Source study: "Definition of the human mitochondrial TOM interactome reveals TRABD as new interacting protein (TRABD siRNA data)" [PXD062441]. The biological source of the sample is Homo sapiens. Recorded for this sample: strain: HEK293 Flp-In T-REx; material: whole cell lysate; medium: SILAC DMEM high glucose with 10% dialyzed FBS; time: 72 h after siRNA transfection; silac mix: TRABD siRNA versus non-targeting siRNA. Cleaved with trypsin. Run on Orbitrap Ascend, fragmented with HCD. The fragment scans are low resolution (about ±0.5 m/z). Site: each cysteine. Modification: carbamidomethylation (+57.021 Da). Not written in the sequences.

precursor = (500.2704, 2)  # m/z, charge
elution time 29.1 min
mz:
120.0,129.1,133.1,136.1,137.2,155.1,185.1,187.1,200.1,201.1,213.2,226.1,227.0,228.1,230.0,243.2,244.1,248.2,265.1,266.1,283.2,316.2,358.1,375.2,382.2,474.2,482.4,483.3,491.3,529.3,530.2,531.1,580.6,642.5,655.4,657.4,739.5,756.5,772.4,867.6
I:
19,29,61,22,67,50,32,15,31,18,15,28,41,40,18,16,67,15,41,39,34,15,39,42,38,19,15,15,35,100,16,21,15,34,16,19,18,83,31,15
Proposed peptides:
#1 DQNIFVQK(+8.01)	firm
Formula: C38[13C]6H70N10[15N]2O14; Cleavages seen: 6 of 7; Source protein: Biliverdin reductase A (BLVRA, P53004); Position in protein: 254-261; Species: Homo sapiens
Ions assigned: {"imm(F)": 120.0, "y1-H2O": 137.2, "y1": 155.1, "b2-H2O": 226.1, "b2-NH3": 227.0, "b2": 244.1, "y4²⁺ or y2-H2O": 265.1, "y2": 283.2, "b3": 358.1, "y3": 382.2, "precursor-H2O²⁺": 491.3, "y4": 529.3, "y4 isotope": 530.2, "y5": 642.5, "y6-NH3": 739.5, "y6": 756.5}